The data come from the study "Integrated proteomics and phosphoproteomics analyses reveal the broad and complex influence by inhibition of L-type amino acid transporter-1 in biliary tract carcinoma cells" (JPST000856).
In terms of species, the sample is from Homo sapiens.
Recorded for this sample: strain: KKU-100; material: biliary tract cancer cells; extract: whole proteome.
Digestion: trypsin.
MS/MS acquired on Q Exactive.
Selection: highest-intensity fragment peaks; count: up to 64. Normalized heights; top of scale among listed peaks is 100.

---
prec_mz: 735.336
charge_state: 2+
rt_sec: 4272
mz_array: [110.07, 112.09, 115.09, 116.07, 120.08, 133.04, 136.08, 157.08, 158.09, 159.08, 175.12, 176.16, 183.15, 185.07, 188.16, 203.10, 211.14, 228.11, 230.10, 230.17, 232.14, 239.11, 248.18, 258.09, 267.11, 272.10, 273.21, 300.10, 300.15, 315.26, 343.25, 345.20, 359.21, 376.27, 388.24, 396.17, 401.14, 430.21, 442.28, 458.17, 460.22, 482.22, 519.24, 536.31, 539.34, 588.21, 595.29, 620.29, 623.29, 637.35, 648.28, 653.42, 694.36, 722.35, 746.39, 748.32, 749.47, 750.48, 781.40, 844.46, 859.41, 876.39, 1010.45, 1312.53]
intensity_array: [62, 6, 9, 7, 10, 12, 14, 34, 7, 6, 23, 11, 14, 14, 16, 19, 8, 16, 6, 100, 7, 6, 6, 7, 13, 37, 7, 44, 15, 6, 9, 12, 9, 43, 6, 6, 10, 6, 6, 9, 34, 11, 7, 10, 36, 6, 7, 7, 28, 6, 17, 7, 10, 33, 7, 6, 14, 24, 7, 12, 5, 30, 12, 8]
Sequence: [+229.1629]-DDYVHEFC[+57.0215]R (secure, 99%)
Mods: a TMT 6/10/11-plex tag on the N-terminus and carbamidomethylation on C8
Elemental formula: C61[13C]4H93N16[15N]O20S
Theoretical neutral mass: 1468.6608 Da
Explained intensity: 41%
Backbone bonds with an ion: 7 of 8
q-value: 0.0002
From protein: NEDD8-activating enzyme E1 regulatory subunit (NAE1, Q13564)
Protein's organism: Homo sapiens
Observed mass: 1468.657 Da
Peak assignments:
175.12,y1 +R
482.22,y3 +FC[+57.0215]
748.32,y5 +HE
1010.45,y7 +YV
345.20,b1 +[+229.1629]-D
460.22,b2 +D
623.29,b3 +Y
722.35,b4 +V
859.41,b5 +H
430.21,b5^2
648.28,b8^2 +EFC[+57.0215]
158.09,y1-NH3
595.29,a3
694.36,a4
110.07,immonium H
112.09,immonium R-NH3
120.08,immonium F
133.04,immonium C(cam)
136.08,immonium Y
230.17,cleaved tag